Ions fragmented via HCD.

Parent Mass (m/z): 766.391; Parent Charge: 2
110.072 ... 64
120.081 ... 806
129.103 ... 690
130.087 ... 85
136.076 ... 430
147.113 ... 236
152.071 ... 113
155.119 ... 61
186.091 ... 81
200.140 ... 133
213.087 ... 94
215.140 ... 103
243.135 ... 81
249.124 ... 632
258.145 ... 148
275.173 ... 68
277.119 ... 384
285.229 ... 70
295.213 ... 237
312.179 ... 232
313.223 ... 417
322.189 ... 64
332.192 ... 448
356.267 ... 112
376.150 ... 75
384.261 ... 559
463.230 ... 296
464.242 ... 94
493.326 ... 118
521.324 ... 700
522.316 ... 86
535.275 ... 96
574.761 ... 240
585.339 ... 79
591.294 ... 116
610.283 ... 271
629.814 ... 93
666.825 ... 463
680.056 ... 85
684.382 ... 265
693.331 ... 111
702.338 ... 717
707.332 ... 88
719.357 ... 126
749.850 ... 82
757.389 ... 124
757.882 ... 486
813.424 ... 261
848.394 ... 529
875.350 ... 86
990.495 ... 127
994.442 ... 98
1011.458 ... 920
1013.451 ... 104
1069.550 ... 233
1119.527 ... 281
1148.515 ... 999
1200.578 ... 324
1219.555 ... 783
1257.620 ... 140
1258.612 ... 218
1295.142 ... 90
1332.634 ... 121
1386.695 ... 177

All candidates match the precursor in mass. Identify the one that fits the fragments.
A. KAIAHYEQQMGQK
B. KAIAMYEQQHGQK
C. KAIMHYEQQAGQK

It's A: KAIAHYEQQMGQK. Tally of matched b and y ions: 26 for A, 16 for B and 13 for C.

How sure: 99%
Assignments: 110.072 (Imm-H), 129.103 (y1-18), 130.087 (y1-17), 136.076 (Imm-Y), 147.113 (y1), 200.140 (b2), 258.145 (y2-17), 275.173 (y2), 285.229 (a3), 295.213 (b3-18), 313.223 (b3), 322.189 (IAH internal), 332.192 (y3), 356.267 (a4), 384.261 (b4), 463.230 (y4), 493.326 (a5), 521.324 (b5), 535.275 (b9^2+), 574.761 (y9^2+), 591.294 (y5), 610.283 (y10^2+), 666.825 (y11^2+), 684.382 (b6), 693.331 (b12^2+), 702.338 (y12^2+), 719.357 (y6), 757.389 (prec-18^2+), 757.882 (prec-17^2+), 813.424 (b7), 848.394 (y7), 994.442 (y8-17), 1011.458 (y8), 1069.550 (b9), 1148.515 (y9), 1200.578 (b10), 1219.555 (y10), 1257.620 (b11), 1332.634 (y11)